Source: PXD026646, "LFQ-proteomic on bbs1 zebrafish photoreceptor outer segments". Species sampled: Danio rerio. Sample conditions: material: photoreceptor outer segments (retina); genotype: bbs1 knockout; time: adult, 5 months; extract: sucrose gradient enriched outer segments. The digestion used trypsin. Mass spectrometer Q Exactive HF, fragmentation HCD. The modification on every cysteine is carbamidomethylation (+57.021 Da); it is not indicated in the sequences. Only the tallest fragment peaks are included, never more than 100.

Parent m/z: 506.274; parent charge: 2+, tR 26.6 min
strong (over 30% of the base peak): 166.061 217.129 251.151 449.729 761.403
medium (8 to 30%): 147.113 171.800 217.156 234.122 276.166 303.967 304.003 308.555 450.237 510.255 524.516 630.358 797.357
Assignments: 147.11 (y1+) | 630.36 (y5+) | 761.40 (y6+) | 449.73 (y7++) | 251.15 (b2+) | 510.26 (b4+)
Call: IHMQLQNK
Confidence in the match: near certain
PTMs: none
Chemical formula: C43H74N14O12S
Calculated mass: 1010.5331 Da
Bond coverage: 5 of 7
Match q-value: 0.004
From protein: Zgc:158643 (napbb, A1L245)
Protein positions: 71-78
Organism: Danio rerio
Stretches of unproven order: L5-N7